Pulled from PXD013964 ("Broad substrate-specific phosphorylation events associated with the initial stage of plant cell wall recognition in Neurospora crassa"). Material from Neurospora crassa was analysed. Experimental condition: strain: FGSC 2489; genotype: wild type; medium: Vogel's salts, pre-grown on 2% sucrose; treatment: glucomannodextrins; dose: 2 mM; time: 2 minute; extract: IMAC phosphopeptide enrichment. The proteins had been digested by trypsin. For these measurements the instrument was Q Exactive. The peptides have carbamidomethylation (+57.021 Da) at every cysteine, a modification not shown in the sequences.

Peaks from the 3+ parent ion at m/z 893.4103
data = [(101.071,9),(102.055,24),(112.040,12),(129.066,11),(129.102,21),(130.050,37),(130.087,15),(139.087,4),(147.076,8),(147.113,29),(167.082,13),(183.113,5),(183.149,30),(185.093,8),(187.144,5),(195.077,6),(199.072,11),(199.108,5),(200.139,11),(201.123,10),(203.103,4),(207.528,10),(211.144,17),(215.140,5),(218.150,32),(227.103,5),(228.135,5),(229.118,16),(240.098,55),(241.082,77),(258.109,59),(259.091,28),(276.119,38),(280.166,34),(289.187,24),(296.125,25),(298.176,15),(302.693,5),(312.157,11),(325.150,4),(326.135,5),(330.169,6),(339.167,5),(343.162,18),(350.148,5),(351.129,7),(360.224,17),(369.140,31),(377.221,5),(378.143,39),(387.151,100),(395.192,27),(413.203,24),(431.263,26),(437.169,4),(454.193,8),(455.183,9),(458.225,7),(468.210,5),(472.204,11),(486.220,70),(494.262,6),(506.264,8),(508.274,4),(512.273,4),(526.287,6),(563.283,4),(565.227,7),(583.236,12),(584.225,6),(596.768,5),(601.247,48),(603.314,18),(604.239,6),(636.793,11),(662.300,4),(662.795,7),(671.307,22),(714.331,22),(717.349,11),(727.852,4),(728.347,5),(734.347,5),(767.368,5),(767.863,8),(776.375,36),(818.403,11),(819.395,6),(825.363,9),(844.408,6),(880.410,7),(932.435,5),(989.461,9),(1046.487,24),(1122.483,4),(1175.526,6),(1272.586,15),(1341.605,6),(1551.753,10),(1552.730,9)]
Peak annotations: 147.113 -> y1, 218.150 -> y2, 289.187 -> y3, 360.224 -> y4, 431.263 -> y5, 603.314 -> y7, 717.349 -> y8, 818.403 -> y9, 932.435 -> y10, 989.461 -> y11, 1046.487 -> y12, 1175.526 -> y13, 1272.586 -> y14, 636.793 -> y14++, 825.363 -> y17++, 130.050 -> b1, 259.091 -> b2, 387.151 -> b3, 486.220 -> b4, 601.247 -> b5, 714.331 -> b6, 129.102 -> y1-H2O, 130.087 -> y1-NH3, 200.139 -> y2-H2O, 201.123 -> y2-NH3, 1341.605 -> y15-H3PO4, 671.307 -> y15-H3PO4++, 727.852 -> y16-H3PO4++, 1551.753 -> y17-H3PO4, 776.375 -> y17-H3PO4++, 241.082 -> b2-H2O, 369.140 -> b3-H2O, 468.210 -> b4-H2O, 583.236 -> b5-H2O, 584.225 -> b5-NH3, 102.055 -> a1, 458.225 -> a4, 183.149 -> int. IP-CO, 185.093 -> int. TT-H2O, 187.144 -> int. LT-CO, 199.108 -> int. PE-CO, 203.103 -> int. TT, 211.144 -> int. IP, 215.140 -> int. LT, 227.103 -> int. PE, 228.135 -> int. QV, 229.118 -> int. DL, 240.098 -> int. EQ-H2O, 258.109 -> int. EQ, 312.157 -> int. DLT-H2O, 330.169 -> int. DLT, 343.162 -> int. QVD, 378.143 -> int. PIS[Phospho], 472.204 -> int. EQVD, 604.239 -> int. PIS[Phospho]PE, 101.071 -> imm Q, 728.347 -> y16-H3PO4++ M+1
Candidate: [Acetyl]-SEQVDLTTIPIS[Phospho]PEGGNTNGDAAAAK (prob. 99%)
Mods: acetylation on the N-terminus and phosphorylation on S12
Formula: C108H177N30O47P
Matched intensity: 74%
Bonds covered: 20 of 25
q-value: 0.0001
Source protein: Eukaryotic translation initiation factor 4E (NCU02076, Q7SEY8)
Residues: 2-27